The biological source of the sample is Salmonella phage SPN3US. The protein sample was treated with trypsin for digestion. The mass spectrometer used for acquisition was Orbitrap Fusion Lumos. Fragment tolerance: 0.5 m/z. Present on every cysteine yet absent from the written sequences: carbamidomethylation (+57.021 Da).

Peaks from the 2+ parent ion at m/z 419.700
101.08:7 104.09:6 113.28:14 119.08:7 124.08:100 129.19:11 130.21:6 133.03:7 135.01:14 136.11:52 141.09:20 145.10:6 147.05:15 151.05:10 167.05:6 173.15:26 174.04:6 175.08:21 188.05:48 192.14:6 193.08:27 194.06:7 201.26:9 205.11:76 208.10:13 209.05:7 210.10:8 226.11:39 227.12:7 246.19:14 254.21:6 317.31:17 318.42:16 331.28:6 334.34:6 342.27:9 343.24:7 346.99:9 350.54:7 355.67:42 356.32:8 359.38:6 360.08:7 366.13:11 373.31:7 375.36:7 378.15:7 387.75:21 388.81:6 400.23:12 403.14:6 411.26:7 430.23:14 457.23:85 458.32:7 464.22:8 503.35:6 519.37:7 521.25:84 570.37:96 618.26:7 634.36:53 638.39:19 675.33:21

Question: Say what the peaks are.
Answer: 521.25 (y5), 205.11 (b2), 634.36 (y6), 175.08 (y1), 317.31 (y3), 246.19 (y2), 464.22 (y4)

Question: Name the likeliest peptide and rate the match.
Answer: GM(ox)IGM(ox)AAR - 99%

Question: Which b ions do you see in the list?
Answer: b2.

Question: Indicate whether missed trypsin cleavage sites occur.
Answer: Count: 0.

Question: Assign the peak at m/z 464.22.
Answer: The peak at m/z 464.22 belongs to y4, i.e. the last 4 residues (MAAR), charge 1+.